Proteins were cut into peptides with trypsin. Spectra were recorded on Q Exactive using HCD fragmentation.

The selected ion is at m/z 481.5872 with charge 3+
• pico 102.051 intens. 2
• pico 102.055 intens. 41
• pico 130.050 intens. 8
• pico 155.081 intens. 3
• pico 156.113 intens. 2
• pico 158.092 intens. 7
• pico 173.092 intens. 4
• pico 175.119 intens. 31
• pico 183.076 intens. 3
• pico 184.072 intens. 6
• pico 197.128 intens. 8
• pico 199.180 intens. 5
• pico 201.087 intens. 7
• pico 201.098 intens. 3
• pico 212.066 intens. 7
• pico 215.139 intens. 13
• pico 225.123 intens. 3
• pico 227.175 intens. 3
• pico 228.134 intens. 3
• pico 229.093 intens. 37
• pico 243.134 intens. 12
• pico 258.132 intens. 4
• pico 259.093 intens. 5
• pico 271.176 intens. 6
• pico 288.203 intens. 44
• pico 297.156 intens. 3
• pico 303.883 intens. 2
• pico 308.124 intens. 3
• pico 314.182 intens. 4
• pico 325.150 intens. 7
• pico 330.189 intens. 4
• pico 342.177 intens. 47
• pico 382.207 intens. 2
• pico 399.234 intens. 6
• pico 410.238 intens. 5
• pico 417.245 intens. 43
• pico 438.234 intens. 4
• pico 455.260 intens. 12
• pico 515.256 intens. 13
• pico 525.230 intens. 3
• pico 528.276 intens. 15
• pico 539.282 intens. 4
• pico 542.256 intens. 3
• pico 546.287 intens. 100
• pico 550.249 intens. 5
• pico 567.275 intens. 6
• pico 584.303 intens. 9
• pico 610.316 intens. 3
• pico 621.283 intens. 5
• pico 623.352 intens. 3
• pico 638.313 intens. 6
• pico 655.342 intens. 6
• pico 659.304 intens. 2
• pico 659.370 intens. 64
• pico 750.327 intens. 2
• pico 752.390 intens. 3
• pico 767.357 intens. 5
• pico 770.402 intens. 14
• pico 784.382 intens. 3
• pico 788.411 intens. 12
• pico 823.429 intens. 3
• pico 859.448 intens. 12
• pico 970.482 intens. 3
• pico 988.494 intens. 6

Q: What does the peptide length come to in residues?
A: It contains 12 residues.

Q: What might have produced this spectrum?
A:
1. NNLLQ(deam)AELEELR [confident, 99%]

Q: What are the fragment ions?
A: immonium E at 102.055 | y1-NH3 at 158.092 | int Q(deam)A-CO at 173.092 | y1 at 175.119 | int LL-CO at 199.180 | int Q(deam)A at 201.087 | a2 at 201.098 | b2-NH3 at 212.066 | int LQ(deam)-CO at 215.139 | int LL at 227.175 | int NL at 228.134 | b2 at 229.093 | int LQ(deam) at 243.134 | int EE at 259.093 | y2-NH3 at 271.176 | y2 at 288.203 | a3 at 314.182 | b3-NH3 at 325.150 | y5²⁺ at 330.189 | b3 at 342.177 | y3-H2O at 399.234 | y3 at 417.245 | b4-NH3 at 438.234 | b4 at 455.260 | y4-H2O at 528.276 | y4 at 546.287 | b5-NH3 at 567.275 | b5 at 584.303 | b6-NH3 at 638.313 | b6 at 655.342 | y5 at 659.370 | b7-NH3 at 767.357 | y6-H2O at 770.402 | b7 at 784.382 | y6 at 788.411 | y7 at 859.448 | y8-H2O at 970.482 | y8 at 988.494

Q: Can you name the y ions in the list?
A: y1, y2, y3, y4, y5, y6, y7 and y8.

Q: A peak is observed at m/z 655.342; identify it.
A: mz=655.342; ion=b6; description=the first 6 residues (NNLLQA), charge 1+

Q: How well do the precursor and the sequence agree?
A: -1.0 ppm, based on a calculated m/z of 481.5877.